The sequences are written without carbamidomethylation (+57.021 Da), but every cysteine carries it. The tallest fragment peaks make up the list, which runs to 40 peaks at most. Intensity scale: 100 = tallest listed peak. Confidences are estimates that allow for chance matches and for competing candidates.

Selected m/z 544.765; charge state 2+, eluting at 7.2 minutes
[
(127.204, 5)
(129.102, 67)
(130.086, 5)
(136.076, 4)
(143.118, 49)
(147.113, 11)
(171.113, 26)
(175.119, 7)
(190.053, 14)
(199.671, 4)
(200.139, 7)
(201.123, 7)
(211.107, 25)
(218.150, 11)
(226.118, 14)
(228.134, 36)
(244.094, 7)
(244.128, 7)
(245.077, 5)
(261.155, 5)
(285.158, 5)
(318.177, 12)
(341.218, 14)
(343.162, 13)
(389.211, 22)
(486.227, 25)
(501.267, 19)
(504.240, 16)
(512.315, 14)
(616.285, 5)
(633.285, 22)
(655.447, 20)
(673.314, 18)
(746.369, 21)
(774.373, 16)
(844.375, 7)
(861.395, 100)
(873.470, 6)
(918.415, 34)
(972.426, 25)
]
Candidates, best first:
#1 VQDIEDAGNK (0.99)
Calculated mass: 1087.5146 Da | Share of listed intensity explained: 60% | Bonds covered: 8 of 9 | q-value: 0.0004 | Order not shown by the fragments: V1-Q2
Fragment ions: 861.395 [y8+]; 129.102 [y1-H2O+]; 228.134 [b2+]; 486.227 [y5-H2O+]; 972.426 [y9-NH3+]; 211.107 [b2-NH3+]; 389.211 [y4+]; 633.285 [y6+]; 746.369 [y7+]; 504.240 [y5+]; 343.162 [b3+]; 318.177 [y3+]; 147.113 [y1+]; 200.139 [a2+]; 244.128 [y2-NH3+]; 844.375 [y8-NH3+]; 244.094 [QD internal]; 261.155 [y2+]; 130.086 [y1-NH3+]; 245.077 [ED internal]

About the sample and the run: The proteins were cleaved with trypsin. Dissociation method: HCD.